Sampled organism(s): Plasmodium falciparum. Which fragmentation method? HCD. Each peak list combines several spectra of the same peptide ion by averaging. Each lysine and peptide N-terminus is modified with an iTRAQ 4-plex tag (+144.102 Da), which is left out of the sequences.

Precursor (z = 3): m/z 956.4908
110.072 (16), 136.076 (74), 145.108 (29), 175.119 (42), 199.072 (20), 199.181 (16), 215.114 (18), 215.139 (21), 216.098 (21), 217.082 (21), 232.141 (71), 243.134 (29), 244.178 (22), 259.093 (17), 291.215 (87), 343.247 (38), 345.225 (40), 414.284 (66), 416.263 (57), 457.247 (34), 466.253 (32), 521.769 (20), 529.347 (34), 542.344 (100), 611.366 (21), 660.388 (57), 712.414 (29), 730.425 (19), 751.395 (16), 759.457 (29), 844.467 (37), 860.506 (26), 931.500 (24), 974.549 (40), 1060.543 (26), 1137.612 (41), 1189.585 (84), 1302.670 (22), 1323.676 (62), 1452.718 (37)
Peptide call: VVAQSTNSEEIIEGEYNTVMLAIGR
ID confidence: near certain
Molecular formula: C120[13C]3H203N32[15N]O43S
Theoretical neutral mass: 2866.4504 Da
Intensity explained: 85%
Residues the ladder does not order: S5-T6, G14-E15
Annotation: 175.119 [y1+], 232.141 [y2+], 345.225 [y3+], 416.263 [y4+], 529.347 [y5+], 660.388 [y6+], 759.457 [y7+], 860.506 [y8+], 974.549 [y9+], 1137.612 [y10+], 1323.676 [y12+], 1452.718 [y13+], 244.178 [b1+], 343.247 [b2+], 414.284 [b3+], 542.344 [b4+], 730.425 [b6+], 844.467 [b7+], 931.500 [b8+], 1060.543 [b9+], 1189.585 [b10+], 1302.670 [b11+], 215.114 [y2-NH3+], 611.366 [b5-H2O+], 712.414 [b6-H2O+], 199.072 [int. SE-H2O], 215.139 [int. EI-CO], 216.098 [int. QS], 217.082 [int. SE], 243.134 [int. EI], 259.093 [int. EE], 136.076 [Imm-Y], 145.108 [tag ion]